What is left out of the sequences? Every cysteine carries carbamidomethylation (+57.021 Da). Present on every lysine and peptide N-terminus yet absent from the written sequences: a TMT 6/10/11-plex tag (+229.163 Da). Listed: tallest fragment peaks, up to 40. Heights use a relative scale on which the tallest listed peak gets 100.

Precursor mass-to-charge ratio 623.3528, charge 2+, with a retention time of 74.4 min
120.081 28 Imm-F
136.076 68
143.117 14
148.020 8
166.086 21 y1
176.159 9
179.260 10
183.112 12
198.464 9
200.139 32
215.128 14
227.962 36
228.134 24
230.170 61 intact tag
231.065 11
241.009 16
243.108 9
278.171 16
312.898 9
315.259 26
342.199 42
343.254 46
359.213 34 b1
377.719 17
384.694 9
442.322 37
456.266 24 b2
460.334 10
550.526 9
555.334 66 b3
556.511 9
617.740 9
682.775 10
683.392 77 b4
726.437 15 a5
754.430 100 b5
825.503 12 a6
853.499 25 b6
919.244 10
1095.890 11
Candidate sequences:
1. EPVQAVQVF, very strong
Modifications: only the fixed ones; Molecular formula: C55[13C]4H93N12[15N]O16; Monoisotopic mass: 1244.6968 Da; Precursor error: -4.6 ppm; Neutral mass: 1244.691 Da; Peptide ends: one end was not made by the enzyme

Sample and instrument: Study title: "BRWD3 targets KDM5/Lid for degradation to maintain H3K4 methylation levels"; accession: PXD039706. The analysed material came from Drosophila melanogaster. Experimental condition: material: embryos; time: 18-24 h after egg laying; extract: anti-HA immunoprecipitation; mixed conditions: BRWD3-HA IP and Oregon-R control IP, 3 replicates each. Peptides were produced with trypsin as the protease. The instrument in this experiment was Orbitrap Fusion; ions were fragmented by HCD.